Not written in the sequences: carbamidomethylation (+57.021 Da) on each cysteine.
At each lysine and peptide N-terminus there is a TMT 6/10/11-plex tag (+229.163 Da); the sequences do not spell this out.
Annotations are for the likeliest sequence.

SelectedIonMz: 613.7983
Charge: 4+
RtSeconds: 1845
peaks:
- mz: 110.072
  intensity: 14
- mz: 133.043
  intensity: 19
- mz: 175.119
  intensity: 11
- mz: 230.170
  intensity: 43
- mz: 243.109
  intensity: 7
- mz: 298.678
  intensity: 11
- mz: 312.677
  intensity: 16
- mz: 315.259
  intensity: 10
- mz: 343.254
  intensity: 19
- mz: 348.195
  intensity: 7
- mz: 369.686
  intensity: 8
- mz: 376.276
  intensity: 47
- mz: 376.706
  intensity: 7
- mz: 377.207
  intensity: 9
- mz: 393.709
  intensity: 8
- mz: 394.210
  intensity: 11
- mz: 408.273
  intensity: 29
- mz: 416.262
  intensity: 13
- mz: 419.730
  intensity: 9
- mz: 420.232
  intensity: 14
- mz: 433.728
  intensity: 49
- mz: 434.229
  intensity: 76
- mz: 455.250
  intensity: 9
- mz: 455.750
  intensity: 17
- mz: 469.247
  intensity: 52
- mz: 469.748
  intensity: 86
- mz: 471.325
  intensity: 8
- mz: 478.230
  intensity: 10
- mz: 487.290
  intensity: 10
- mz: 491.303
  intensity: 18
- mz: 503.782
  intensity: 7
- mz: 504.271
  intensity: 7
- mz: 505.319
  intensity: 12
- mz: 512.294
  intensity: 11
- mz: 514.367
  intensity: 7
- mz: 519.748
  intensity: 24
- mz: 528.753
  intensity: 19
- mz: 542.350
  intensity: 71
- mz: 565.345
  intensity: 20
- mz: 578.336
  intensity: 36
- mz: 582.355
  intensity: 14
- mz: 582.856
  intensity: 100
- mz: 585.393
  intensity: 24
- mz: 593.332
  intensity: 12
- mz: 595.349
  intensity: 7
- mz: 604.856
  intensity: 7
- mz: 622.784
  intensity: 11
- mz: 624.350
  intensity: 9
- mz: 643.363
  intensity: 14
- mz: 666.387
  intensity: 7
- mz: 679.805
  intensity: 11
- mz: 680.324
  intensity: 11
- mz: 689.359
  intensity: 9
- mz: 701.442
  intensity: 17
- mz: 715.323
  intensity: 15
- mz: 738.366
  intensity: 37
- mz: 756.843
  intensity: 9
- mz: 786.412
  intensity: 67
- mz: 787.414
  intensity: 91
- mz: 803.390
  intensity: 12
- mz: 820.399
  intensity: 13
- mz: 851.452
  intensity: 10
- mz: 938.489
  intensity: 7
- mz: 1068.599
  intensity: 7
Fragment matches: immonium H at 110.07, immonium C(cam) at 133.04, whole tag at 230.17, internal-GNA at 243.11, y4²⁺ at 369.69, y1 at 376.28, b6²⁺ at 478.23, y2 at 491.30, b7-H2O²⁺ at 519.75, b7²⁺ at 528.75, y3 at 578.34, b9²⁺ at 622.78, b10²⁺ at 679.81, b11²⁺ at 715.32, y4 at 738.37, b12-H2O²⁺ at 756.84, y5 at 851.45
Candidate: HLDACETMGNATAICSDK
Chance of being right: 99%
Could also be: n/a
Calculated monoisotopic mass: 2451.1598 Da
Error: +1.7 ppm
Bonds covered: 10 of 17
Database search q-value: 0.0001
Observed mass: 2451.164 Da
Order taken from the database: H1-E6, M8-G9, T12-A13

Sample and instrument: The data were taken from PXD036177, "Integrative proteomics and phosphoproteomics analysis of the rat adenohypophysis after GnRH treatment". The sample analysed here came from Rattus norvegicus. Sample conditions: material: adenohypophysis; multiplexed conditions: negative control and GnRH (gonadorelin) treated. The enzyme used for digestion was trypsin. Tandem mass spectra were obtained on Q Exactive HF by means of HCD fragmentation.